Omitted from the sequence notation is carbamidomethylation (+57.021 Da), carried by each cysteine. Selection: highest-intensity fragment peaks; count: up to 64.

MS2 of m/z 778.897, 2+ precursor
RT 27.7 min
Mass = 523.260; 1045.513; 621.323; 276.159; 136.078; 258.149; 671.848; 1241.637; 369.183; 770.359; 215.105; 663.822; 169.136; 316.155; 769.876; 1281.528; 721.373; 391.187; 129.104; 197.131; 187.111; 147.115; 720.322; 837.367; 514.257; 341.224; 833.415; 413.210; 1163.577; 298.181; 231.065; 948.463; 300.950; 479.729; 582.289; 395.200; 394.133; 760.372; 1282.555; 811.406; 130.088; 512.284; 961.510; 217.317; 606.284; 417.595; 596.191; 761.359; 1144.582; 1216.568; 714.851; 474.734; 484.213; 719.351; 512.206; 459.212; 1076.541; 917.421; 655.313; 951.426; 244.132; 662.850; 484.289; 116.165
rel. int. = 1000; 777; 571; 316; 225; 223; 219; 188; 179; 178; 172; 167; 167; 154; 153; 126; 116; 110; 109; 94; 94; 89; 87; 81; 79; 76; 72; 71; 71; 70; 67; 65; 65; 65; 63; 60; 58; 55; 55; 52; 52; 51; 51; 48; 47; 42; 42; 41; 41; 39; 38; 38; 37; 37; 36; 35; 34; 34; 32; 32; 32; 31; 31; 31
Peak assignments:
  129.10 y1-H2O
  130.09 y1-NH3
  147.12 y1
  169.14 internal-PV-CO
  187.11 a2
  197.13 internal-PV
  215.11 b2
  298.18 internal-VTP
  316.16 b3
  341.22 y3
  395.20 b4-H2O
  413.21 b4
  474.73 y8 2+
  512.28 b5
  523.26 y9 2+
  621.32 y11 2+
  662.85 y12-H2O 2+
  671.85 y12 2+
  811.41 y7
  948.46 y8
  1045.51 y9
  1144.58 y10
  1216.57 b11
  1241.64 y11
Peptide: DVTPVPHN(-nh3)GCRPPK (fair)
Measured neutral mass: 1555.779 Da

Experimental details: The sample: material: bacterial cells; medium: meat simulation medium; time: exponential growth phase. Digestion: trypsin. The measurements used Q Exactive HF-X as the mass spectrometer and HCD for fragmentation.